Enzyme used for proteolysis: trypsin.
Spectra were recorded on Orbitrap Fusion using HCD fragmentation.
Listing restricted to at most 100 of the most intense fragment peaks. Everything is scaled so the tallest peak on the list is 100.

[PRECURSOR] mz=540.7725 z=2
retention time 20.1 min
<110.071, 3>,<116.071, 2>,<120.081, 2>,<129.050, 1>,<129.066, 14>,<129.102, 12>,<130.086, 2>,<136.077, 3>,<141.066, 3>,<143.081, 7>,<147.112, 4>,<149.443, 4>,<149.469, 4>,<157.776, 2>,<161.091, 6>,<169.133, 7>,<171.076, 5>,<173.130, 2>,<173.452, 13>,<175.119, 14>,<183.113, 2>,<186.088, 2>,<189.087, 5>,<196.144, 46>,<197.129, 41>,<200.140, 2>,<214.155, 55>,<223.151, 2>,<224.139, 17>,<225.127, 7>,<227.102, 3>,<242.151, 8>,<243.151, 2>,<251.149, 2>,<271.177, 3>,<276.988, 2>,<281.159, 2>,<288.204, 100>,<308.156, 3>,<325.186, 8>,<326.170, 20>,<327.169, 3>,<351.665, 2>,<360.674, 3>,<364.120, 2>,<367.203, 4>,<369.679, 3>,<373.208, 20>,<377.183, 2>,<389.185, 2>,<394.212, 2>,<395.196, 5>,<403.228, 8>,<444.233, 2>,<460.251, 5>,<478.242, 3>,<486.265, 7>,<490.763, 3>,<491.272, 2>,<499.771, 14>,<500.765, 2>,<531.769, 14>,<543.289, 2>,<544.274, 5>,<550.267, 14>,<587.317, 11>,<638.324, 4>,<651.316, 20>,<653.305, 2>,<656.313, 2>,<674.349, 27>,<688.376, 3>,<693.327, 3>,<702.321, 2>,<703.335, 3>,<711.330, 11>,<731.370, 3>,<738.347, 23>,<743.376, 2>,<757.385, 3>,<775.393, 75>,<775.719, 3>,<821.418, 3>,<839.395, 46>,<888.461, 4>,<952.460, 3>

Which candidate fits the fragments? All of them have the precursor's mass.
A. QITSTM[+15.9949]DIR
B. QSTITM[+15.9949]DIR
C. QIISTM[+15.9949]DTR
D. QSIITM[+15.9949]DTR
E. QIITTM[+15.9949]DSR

A
Count of matched b and y ions: 10 for A, 6 for B, 4 for C, 2 for D and 5 for E.

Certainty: 99%
Explained peaks: y1 +R (175.119), y2 +I (288.204), y3 +D (403.228), y4 +M[+15.9949] (550.267), y5 +T (651.316), y6 +S (738.347), y6^2 (369.679), y7 +T (839.395), y8 +I (952.460), b2 +QI (242.151), y2-NH3 (271.177), y4-CH4SO (486.265), y5-CH4SO (587.317), y6-CH4SO (674.349), y6-H2O^2 (360.674), y7-CH4SO (775.393), b2-H2O (224.139), b2-NH3 (225.127), b3-H2O (325.186), b3-NH3 (326.170), a2 (214.155), prec-H2O^2 (531.769), internal-TS-CO (161.091), internal-TS-H2O (171.076), internal-TS (189.087), internal-TM[+15.9949]D (364.120)